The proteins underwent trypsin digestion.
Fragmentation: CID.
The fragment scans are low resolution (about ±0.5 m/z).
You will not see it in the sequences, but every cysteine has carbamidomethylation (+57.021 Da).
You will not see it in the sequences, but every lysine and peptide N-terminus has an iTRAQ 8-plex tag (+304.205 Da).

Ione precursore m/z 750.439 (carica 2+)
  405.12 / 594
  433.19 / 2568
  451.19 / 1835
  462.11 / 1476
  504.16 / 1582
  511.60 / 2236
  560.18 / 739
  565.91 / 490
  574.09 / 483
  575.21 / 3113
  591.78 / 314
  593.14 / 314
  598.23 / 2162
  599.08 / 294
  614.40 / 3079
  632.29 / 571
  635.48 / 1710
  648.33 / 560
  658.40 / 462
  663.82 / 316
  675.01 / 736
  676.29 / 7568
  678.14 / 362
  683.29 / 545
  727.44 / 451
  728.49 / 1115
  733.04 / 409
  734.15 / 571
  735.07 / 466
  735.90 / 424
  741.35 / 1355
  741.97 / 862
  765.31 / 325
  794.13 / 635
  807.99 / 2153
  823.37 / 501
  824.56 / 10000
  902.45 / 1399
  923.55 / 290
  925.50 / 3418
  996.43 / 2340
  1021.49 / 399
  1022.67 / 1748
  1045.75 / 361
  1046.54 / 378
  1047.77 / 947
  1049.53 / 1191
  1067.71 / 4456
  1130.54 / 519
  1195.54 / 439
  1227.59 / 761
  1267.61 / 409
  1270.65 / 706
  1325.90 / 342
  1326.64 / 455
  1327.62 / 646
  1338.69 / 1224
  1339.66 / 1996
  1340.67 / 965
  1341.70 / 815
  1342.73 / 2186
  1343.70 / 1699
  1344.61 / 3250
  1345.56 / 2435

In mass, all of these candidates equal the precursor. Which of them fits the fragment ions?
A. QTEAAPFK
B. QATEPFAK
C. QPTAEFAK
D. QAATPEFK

The answer is QAATPEFK, option D. How many b and y ions match? 8 for A, 7 for B, 4 for C and 13 for D.

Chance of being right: 99%
Peak annotations: y1 = 451.19, y2 = 598.23, y3 = 727.44, y4 = 824.56, y5 = 925.50, y6 = 996.43, y7 = 1067.71, b1 = 433.19, b2 = 504.16, b3 = 575.21, b4 = 676.29, b6 = 902.45, b7 = 1049.53, b4-H2O = 658.40, a1 = 405.12, a4 = 648.33, a7 = 1021.49, precursor-H2O^2 = 741.35, y2 isotope = 599.08